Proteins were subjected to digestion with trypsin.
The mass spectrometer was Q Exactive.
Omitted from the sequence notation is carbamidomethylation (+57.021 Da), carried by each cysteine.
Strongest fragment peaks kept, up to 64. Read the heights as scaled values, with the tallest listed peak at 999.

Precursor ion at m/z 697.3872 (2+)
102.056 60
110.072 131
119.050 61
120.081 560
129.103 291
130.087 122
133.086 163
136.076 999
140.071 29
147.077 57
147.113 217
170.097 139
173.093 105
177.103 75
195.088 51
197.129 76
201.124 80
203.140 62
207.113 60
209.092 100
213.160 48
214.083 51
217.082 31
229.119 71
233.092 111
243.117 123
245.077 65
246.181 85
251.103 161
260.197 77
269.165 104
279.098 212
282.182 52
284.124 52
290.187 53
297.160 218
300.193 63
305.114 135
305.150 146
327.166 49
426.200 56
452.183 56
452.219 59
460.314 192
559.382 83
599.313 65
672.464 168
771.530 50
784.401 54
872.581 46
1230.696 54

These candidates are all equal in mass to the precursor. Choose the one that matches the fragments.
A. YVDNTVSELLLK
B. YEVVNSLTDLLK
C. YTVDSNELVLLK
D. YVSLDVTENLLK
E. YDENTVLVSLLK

E

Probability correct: 0.99
Ion assignments: 136.076 -> imm. Y, 129.103 -> y1-18, 147.113 -> y1, 279.098 -> b2, 460.314 -> y4, 672.464 -> y6, 251.103 -> a2, 130.087 -> y1-17, 559.382 -> y5, 260.197 -> y2, 300.193 -> internal LVS, 102.056 -> imm. E, 1230.696 -> y11, 282.182 -> internal LVS-18, 771.530 -> y7, 872.581 -> y8